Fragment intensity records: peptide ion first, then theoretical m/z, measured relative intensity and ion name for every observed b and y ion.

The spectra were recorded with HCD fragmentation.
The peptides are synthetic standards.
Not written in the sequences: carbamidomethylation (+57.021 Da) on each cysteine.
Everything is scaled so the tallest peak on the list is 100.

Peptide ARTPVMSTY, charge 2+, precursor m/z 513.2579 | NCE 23
182.081 89 y1
228.146 3 b2
283.129 60 y2
328.681 8 b6++
329.193 6 b3
370.161 22 y3
372.197 8 b7++
422.721 8 b8++
501.201 12 y4
525.314 49 b5
656.355 97 b6
697.323 4 y6
743.387 74 b7
798.370 3 y7
844.435 100 b8

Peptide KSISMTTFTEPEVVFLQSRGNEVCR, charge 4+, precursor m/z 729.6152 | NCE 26
175.119 6 y1
329.218 2 b3
434.218 2 y3
489.233 3 y8++
499.255 3 b9++
547.291 5 b5
553.262 3 y9++
597.305 75 y15+++
609.804 13 y10++
612.302 2 b11++
640.320 2 y16+++
648.339 3 b6
683.338 36 y11++
726.358 6 b13++
732.872 33 y12++
749.386 10 b7
782.407 32 y13++
846.928 13 y14++
849.426 3 b15++
895.454 100 y15++
896.455 62 b8
959.976 11 y16++
997.502 8 b9
1010.499 11 y17++
1126.545 17 b10

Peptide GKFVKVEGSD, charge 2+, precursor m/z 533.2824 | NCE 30
134.045 16 y1
186.124 77 b2
221.077 12 y2
278.098 8 y3
333.192 23 b3
407.141 6 y4
432.261 18 b4
466.764 5 b9++
504.772 5 y9++
506.209 8 y5
560.355 4 b5
634.304 38 y6
659.424 8 b6
733.373 53 y7
788.466 10 b7
845.488 6 b8
880.441 100 y8
932.520 6 b9

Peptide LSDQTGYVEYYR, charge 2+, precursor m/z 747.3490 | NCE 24
175.119 9 y1
201.123 15 b2
316.150 8 b3
338.182 14 y2
444.209 18 b4
501.246 22 y3
545.257 19 b5
589.777 9 y9++
602.278 4 b6
630.288 46 y4
647.291 10 y10++
690.807 8 y11++
729.357 53 y5
765.341 9 b7
864.410 7 b8
892.420 25 y6
949.441 100 y7
993.452 4 b9
1050.489 71 y8
1156.516 3 b10
1178.548 12 y9
1293.575 17 y10
1380.607 9 y11

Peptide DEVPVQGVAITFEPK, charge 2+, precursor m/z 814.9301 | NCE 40
147.113 14 y1
244.166 84 y2
245.077 100 b2
344.145 7 b3
373.208 7 y3
441.198 3 b4
481.271 15 y9++
520.277 9 y4
621.324 24 y5
734.408 10 y6
805.445 15 y7
904.514 3 y8
961.535 17 y9
1089.594 9 y10
1188.662 4 y11
1285.715 4 y12

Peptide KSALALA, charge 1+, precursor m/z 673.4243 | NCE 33
203.139 14 y2
216.134 10 b2
274.176 6 y3
287.171 27 b3
400.255 57 b4
471.293 100 b5
584.377 76 b6